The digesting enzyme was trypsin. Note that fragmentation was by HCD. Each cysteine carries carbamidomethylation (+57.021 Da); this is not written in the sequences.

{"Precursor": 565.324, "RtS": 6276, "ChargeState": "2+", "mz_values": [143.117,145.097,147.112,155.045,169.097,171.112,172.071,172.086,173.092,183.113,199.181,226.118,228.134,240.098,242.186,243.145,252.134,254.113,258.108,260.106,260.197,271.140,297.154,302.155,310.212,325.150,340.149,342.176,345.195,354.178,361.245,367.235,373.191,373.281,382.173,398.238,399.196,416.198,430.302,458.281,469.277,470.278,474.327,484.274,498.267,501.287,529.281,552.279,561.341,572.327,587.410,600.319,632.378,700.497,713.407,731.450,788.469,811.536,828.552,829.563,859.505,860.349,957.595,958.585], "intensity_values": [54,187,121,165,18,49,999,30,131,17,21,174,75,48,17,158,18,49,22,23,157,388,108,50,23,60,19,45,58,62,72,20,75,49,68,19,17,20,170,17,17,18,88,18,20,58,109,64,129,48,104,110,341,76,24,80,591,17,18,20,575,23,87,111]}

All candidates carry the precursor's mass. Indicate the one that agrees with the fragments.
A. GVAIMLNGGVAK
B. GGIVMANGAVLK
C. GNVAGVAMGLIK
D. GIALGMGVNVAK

Best fit: C
Matched b and y ions per candidate: 2 for A, 5 for B, 14 for C and 3 for D.

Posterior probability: 0.99
Identified fragments: 172.071: b2, 788.469: y8, 859.505: y9, 271.140: b3, 632.378: y6, 430.302: y4, 155.045: b2-NH3, 243.145: a3, 260.197: y2, 561.341: y5, 147.112: y1, 731.450: y7, 373.191: int AMGL, 228.134: int VAG, 382.173: b5-NH3, 552.279: b7-NH3, 325.150: b4-NH3, 143.117: int VA-CO, 302.155: int VAM, 373.281: y3, 171.112: int VA, 254.113: b3-NH3, 342.176: b4, 260.106: int AMG, 498.267: b6, 242.186: y2-H2O, 399.196: b5
Further peaks fit a co-eluting peptide: TAEQIILTLK, 2+, precursor 565.35. Ions: 173.092: b2, 361.245: y3, 474.327: y4, 587.410: y5, 700.497: y6, 828.552: y7, 957.595: y8